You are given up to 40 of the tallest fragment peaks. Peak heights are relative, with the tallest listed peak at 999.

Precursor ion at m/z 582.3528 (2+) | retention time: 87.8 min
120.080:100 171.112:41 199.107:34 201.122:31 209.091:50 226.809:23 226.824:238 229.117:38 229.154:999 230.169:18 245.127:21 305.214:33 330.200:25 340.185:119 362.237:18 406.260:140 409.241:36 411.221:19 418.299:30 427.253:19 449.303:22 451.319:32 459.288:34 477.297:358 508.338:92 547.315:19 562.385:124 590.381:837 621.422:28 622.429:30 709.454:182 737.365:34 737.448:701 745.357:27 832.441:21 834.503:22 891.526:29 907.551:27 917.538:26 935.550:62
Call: (+304.21)-TALFPTPL
Confidence: very high
Modified residues: a TMTpro tag on the N-terminus | Formula: C50[13C]7H91N9[15N]2O14 | Calculated monoisotopic mass: 1162.6923 Da | Backbone bonds with an ion: 6 of 7 | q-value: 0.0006 | Source protein: Putative hemagglutinin/hemolysin-related protein (Bd2292, Q6MKU0) | Taxon: Bdellovibrio bacteriovorus
Labelled peaks: 120.080 -> immonium F, 171.112 -> int. PT-CO, 199.107 -> int. PT, 229.154 -> y2, 245.127 -> int. FP, 305.214 -> cleaved tag, 330.200 -> y3, 406.260 -> b1, 409.241 -> y4-H2O, 427.253 -> y4, 449.303 -> a2, 459.288 -> b2-H2O, 477.297 -> b2, 562.385 -> a3, 590.381 -> b3, 709.454 -> a4, 737.448 -> b4, 834.503 -> b5, 907.551 -> a6, 917.538 -> b6-H2O, 935.550 -> b6

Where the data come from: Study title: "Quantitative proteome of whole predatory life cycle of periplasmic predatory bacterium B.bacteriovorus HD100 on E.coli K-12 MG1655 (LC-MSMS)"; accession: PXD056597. The sample comes from Bdellovibrio bacteriovorus HD100. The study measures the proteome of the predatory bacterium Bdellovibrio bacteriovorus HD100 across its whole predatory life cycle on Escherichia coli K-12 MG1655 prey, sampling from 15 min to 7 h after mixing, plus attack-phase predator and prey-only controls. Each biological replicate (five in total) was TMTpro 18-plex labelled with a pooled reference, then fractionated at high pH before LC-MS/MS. The sample: strain: HD100 and K-12 MG1655; material: cell pellet; genotype: wild type; medium: Ca/HEPES buffer. The digestion used trypsin. Spectra from Orbitrap Fusion Lumos.